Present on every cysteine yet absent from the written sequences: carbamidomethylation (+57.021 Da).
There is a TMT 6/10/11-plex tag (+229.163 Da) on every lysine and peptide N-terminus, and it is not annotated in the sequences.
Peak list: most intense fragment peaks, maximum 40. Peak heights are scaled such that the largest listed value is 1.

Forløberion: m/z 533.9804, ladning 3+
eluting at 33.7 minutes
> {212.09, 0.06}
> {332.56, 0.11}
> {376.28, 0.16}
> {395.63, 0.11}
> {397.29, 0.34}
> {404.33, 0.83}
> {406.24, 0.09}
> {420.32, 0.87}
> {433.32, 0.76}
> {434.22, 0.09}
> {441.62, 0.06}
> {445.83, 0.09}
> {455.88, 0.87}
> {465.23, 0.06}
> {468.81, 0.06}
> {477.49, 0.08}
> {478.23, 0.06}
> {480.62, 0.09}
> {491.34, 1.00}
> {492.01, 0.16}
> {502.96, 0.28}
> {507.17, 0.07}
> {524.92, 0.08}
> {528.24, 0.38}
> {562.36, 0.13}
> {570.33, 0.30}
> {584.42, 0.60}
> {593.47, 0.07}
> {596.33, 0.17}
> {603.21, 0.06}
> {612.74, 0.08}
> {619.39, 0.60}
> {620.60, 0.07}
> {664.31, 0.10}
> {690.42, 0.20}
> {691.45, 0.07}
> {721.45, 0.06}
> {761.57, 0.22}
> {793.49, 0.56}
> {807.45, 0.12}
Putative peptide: IHIAEPNYGK (prob. 99%)
Mods: only the fixed ones
Monoisotopic mass: 1598.9186 Da
Bonds covered: 8 of 9
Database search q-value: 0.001
Peak annotations: y1 at 376.28 | b5++ at 397.29 | y5++ at 404.33 | y9+++ at 420.32 | y2 at 433.32 | y2 isotope at 434.22 | b6++ at 445.83 | y6++ at 468.81 | b7++ at 502.96 | precursor-H2O+++ at 528.24 | b8++ at 584.42 | b3 at 593.47 | y3 at 596.33 | b9++ at 612.74 | b4 at 664.31 | b5 at 793.49 | y5 at 807.45

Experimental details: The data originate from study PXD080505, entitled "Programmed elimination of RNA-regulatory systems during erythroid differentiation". The study's record names Homo sapiens and Mus musculus. Experimental condition: material: sorted blood reticulocytes; method: TMT multiplexed, SPS-MS3 with FAIMS; fraction: BPRP fraction 10. Protease: trypsin. Precursor fragmentation: CID. Fragment tolerance: 0.5 m/z.